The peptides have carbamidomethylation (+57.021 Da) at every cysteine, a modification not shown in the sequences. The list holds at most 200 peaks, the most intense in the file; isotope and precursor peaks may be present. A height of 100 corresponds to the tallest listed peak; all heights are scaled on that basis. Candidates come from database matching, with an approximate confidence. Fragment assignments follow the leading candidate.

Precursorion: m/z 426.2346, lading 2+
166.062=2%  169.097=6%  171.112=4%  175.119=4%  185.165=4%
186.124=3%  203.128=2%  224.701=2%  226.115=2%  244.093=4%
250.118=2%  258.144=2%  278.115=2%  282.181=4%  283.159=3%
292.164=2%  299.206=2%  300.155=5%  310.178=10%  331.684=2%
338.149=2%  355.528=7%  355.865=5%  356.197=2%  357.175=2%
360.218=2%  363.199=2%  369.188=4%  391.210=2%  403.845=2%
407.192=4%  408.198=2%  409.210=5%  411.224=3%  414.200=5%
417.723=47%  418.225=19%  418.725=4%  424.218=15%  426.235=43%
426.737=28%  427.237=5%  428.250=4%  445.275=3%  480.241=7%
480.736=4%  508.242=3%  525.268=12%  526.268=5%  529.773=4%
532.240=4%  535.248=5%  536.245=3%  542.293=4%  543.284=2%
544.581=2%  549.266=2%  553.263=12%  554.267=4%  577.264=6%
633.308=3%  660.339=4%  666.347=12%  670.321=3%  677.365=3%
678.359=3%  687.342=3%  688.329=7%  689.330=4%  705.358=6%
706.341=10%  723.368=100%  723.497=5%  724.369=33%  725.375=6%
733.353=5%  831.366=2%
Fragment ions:
- y2 +YK, 310.18
- y3 +N, 424.22
- y4 +E, 553.26
- y5 +I, 666.35
- y6 +G, 723.37
- b2 +KG, 186.12
- b3 +I, 299.21
- b4 +E, 428.25
- b5 +N, 542.29
- b6 +Y, 705.36
- y2-H2O, 292.16
- y3-NH3, 407.19
- y4-H2O, 535.25
- y6-NH3, 706.34
- b2-NH3, 169.10
- b3-NH3, 282.18
- b4-NH3, 411.22
- b5-NH3, 525.27
- b6-H2O, 687.34
- b6-NH3, 688.33
- a6, 677.37
- prec-NH3++, 417.72
- prec++, 426.24
- internal-GI, 171.11
- internal-EN, 244.09
- internal-NY-CO, 250.12
- internal-NY, 278.12
- internal-GIE, 300.16
- internal-IEN, 357.18
- internal-GIEN, 414.20
- prec-NH3++ isotope, 418.23
- prec-NH3++ 2nd isotope, 418.73
- prec++ isotope, 426.74
- prec++ 2nd isotope, 427.24
- b5-NH3 isotope, 526.27
- y4 isotope, 554.27
- b6-NH3 isotope, 689.33
- y6 isotope, 724.37
- y6 2nd isotope, 725.38
Proposed peptides:
#1 KGIENYK | high
Formula: C38H62N10O12
Calculated monoisotopic mass: 850.4549 Da
Error: -0.3 ppm
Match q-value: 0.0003
Protein's organism: Aquifex aeolicus
Measured neutral mass: 850.455 Da
Order not fixed by the main ion series: none

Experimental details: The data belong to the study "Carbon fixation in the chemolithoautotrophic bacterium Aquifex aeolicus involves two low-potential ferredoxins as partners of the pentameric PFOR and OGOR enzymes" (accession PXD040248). Organism: Aquifex aeolicus. Experimental condition: strain: VF5; material: cells; medium: SME mineral medium with H2/CO2 and thiosulfate; time: late exponential phase; extract: soluble fraction. Enzyme: trypsin. The fragmentation method was HCD, and the measurements were made on Q Exactive.